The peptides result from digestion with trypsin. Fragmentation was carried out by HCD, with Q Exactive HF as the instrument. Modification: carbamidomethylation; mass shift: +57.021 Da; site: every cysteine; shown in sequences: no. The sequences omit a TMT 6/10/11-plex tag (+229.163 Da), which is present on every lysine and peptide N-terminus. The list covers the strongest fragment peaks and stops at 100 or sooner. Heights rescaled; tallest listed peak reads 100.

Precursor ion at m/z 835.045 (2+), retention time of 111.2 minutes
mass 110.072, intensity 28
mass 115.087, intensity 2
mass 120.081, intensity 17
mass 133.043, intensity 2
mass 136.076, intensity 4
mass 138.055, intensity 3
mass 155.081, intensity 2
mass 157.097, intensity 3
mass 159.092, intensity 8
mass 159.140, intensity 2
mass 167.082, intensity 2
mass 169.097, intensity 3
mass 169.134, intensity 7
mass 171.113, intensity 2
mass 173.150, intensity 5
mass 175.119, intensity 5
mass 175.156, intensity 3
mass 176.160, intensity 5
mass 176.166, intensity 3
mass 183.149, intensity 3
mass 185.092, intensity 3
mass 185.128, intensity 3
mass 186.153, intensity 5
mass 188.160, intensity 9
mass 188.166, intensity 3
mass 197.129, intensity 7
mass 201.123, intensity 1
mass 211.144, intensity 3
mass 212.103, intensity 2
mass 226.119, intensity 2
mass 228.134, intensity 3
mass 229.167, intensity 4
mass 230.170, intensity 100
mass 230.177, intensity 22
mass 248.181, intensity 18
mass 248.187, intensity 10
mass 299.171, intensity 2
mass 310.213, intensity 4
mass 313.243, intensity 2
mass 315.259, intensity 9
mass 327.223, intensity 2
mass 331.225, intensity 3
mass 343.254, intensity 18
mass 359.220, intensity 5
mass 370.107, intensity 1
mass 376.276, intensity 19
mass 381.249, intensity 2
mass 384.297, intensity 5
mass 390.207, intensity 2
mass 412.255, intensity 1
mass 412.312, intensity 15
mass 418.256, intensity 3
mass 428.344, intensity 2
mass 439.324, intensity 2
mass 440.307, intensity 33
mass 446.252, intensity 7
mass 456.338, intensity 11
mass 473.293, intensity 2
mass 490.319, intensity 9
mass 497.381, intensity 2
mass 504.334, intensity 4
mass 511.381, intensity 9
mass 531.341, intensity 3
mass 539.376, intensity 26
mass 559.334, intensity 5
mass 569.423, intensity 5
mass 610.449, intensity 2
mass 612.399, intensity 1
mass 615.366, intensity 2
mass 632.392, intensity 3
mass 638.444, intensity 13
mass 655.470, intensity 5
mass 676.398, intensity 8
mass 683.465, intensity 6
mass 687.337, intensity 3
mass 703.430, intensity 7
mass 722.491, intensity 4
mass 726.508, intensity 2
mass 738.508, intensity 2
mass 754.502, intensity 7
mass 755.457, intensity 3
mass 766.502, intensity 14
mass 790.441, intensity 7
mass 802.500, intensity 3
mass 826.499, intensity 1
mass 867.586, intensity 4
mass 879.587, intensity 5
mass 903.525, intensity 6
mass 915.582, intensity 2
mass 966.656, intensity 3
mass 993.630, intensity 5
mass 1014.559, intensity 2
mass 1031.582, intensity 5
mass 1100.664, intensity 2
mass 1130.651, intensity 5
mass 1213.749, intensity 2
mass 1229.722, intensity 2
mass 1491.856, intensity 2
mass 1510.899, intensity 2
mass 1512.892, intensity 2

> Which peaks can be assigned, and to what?
y1 +K 376.28, y2 +Q 504.33, y3 +Q 632.39, y4 +A 703.43, y5 +V 802.50, y6 +L 915.58, y8 +NA 1100.66, y9 +L 1213.75, b1 +I 343.25, b2 +I 456.34, b3 +L 569.42, b4 +N 683.47, b5 +A 754.50, b6 +L 867.59, b7 +V 966.66, y3-NH3 615.37, a1 315.26, a2 428.34, a4 655.47, a5 726.51, whole tag 230.17

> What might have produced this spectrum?
IILNALVAQQK
Conf.: 0.99

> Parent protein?
Acyl-CoA:lysophosphatidylglycerol acyltransferase 1 (LPGAT1, Q92604), residues 220 to 230.

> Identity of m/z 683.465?
Ion b4 is the peak at m/z 683.465: the first 4 residues (IILN), charge 1+.